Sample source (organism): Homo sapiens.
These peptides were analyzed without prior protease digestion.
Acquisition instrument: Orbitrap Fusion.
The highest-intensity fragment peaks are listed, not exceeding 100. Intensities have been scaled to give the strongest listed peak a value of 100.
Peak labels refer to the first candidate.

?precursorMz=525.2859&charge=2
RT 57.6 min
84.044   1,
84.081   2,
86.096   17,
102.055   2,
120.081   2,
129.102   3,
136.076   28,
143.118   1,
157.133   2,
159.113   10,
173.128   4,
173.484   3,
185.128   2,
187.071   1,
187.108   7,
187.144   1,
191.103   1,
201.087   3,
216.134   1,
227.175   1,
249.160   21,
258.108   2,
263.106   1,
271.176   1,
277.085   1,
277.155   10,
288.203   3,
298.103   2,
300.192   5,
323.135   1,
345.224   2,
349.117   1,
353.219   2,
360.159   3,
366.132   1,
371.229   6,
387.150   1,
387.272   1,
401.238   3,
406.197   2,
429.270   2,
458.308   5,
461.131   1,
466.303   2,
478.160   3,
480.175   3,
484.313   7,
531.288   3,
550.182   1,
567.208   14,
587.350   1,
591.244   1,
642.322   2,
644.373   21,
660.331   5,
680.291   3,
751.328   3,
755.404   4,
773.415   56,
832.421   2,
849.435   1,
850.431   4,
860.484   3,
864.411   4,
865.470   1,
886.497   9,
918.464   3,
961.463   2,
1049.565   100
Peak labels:
precursor 1049.565
y7 773.415
imm Y 136.076
y6 644.373
a2 249.160
imm L/I 86.096
b2 277.155
y8 886.497
y4 458.308
y7-H2O 755.404
b8 918.464
y2 288.203
int. EA 201.087
b3 406.197
imm E 102.055
int. GEA 258.108
imm E-H2O 84.044
y2-NH3 271.176
y5 587.350
int. EGEA 387.150
y3 387.272
int. EG 187.071
Putative peptide: YLEGEAVRL
ID confidence: high, 99%
Runners-up: -
PTMs: none
Molecular formula: C47H76N12O15
Intensity explained: 68%
Species: Homo sapiens
Residues the ladder does not order: none
Probably mixed in: SVLAISNM(ox)EA, 2+, precursor 525.76. Ions: b2 187.108, b3 300.192, y3 366.132, b4 371.229, y4 480.175, b5 484.313, y5 567.208, y6 680.291, y7 751.328, b8 832.421, y8 864.411, b9 961.463